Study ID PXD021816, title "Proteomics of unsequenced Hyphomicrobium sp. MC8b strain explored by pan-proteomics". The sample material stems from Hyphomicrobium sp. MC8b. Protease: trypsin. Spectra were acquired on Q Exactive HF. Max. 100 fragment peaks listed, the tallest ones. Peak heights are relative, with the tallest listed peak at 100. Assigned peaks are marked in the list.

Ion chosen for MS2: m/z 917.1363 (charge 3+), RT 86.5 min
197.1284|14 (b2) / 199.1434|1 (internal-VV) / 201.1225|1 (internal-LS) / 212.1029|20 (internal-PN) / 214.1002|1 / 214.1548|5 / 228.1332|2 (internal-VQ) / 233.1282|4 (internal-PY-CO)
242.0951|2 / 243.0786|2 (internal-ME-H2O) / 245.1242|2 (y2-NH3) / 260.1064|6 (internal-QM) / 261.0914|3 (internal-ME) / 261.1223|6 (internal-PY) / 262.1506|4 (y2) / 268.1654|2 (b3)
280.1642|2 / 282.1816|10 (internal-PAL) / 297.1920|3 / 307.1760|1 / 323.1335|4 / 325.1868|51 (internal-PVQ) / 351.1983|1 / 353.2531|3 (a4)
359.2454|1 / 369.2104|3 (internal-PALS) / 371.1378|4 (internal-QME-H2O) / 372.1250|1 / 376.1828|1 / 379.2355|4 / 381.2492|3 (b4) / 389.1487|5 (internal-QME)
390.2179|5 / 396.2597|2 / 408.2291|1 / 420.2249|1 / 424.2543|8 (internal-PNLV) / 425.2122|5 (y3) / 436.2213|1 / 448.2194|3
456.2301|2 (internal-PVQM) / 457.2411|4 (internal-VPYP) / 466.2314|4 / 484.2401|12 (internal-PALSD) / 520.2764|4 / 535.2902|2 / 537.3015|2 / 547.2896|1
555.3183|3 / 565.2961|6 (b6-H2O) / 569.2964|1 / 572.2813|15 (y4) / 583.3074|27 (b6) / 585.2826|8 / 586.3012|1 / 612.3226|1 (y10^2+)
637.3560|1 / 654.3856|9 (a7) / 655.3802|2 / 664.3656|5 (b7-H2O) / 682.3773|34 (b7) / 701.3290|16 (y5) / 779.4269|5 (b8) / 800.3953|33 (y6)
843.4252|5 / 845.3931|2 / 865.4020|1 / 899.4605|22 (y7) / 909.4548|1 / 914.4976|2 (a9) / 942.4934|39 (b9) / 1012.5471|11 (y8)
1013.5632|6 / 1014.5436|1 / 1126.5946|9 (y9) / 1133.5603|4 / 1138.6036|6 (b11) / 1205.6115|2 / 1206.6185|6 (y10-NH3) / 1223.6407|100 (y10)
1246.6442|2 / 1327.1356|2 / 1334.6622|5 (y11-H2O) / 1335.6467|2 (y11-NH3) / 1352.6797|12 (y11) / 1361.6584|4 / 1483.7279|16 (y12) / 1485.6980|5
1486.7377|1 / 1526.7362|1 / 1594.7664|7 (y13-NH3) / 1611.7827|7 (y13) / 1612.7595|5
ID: VPALSDVPYPVQMEPNLVVEFYSR
ID confidence: confident, 99%
Elemental formula: C127H193N29O37S | Monoisotopic mass: 2748.3833 Da | Mass error: +1.4 ppm | Cleavages seen: 19 of 23 | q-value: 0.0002